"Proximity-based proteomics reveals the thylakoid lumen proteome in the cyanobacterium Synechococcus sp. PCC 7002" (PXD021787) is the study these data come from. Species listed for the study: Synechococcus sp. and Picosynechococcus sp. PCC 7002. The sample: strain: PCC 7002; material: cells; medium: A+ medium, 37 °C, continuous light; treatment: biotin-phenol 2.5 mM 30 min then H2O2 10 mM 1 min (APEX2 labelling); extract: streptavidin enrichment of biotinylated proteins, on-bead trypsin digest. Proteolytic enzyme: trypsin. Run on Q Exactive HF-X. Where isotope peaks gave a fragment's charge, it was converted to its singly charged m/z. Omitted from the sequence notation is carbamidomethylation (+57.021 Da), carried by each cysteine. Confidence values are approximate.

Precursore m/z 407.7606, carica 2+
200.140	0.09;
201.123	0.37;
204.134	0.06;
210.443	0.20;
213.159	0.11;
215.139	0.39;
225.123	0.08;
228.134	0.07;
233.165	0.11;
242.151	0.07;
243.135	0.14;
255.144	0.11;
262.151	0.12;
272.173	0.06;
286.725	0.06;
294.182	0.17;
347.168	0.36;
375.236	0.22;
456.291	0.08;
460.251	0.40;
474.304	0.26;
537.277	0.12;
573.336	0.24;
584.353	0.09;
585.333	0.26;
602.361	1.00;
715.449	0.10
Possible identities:
- VIQVLSR, 99%
Monoisotopic mass: 813.5072 Da; Share of listed intensity explained: 53%; Source protein: Chaperone protein ClpB (clpB, A0ABT6EWQ3)
Interpreted peaks:
mz,ion
200.140,int QV-CO
201.123,int LS
213.159,b2
228.134,int QV
242.151,int IQ
262.151,y2
375.236,y3
456.291,y4-H2O
474.304,y4
584.353,y5-H2O
585.333,y5-NH3
602.361,y5
715.449,y6